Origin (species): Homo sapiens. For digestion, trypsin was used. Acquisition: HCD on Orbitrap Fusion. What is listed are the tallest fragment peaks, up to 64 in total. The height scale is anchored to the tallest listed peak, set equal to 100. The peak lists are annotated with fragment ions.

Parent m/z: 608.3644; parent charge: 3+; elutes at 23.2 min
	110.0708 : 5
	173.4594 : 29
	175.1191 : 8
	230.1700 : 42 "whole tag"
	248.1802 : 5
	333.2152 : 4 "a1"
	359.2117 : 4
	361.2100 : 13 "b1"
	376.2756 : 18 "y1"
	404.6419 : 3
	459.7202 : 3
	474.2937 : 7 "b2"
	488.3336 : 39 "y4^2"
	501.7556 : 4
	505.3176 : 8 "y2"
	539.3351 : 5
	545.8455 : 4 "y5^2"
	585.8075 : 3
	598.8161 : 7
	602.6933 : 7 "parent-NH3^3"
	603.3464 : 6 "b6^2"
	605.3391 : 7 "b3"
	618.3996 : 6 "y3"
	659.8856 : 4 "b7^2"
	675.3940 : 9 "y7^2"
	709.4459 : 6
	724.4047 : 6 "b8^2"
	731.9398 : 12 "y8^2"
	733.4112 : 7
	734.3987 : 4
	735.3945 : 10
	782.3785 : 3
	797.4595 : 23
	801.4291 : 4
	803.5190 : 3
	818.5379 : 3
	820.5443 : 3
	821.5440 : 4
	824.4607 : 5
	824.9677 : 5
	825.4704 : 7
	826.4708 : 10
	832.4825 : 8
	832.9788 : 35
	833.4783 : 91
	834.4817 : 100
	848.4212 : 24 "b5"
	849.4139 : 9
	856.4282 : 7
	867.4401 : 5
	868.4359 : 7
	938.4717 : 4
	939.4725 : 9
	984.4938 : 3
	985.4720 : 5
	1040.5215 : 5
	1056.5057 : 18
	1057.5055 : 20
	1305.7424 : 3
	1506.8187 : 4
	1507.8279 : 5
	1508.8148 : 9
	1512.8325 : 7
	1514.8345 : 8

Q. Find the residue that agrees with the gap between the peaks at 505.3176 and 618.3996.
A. Measured gap 113.0820 versus residue mass 113.0841: a match to leucine or isoleucine (L/I).

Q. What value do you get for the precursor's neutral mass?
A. Subtract 1.00728 from the m/z and multiply the result by 3: 1822.071 Da.

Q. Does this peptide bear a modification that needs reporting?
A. Yes, specifically a TMT 6/10/11-plex tag on the N-terminus, a TMT 6/10/11-plex tag on K6 and a TMT 6/10/11-plex tag on K9.

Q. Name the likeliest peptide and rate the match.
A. (+229.16)-MIMQDK(+229.16)LEK(+229.16)
Confidence: near certain
Next best: none

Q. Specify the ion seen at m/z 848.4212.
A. At m/z 848.4212 the ion is b5, which denotes the first 5 residues (MIMQD), charge 1+.